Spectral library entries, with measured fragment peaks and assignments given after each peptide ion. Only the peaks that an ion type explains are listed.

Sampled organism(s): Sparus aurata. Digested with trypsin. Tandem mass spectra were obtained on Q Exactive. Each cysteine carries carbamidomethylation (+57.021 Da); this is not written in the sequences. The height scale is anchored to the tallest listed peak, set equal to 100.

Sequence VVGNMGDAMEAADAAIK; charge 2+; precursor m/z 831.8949
> m/z 147.112 (I=26) "y1"
> m/z 171.149 (I=90) "a2"
> m/z 172.071 (I=21) "internal-GN"
> m/z 199.144 (I=44) "b2"
> m/z 271.139 (I=34) "internal-VGN"
> m/z 402.267 (I=26) "y4"
> m/z 588.334 (I=32) "y6"
> m/z 659.371 (I=35) "y7"
> m/z 788.413 (I=69) "y8"
> m/z 919.453 (I=28) "y9"
> m/z 990.493 (I=55) "y10"
> m/z 1105.517 (I=23) "y11"
> m/z 1162.541 (I=100) "y12"
> m/z 1293.580 (I=23) "y13"
> m/z 1464.637 (I=33) "y15"
Estimated probability: 99%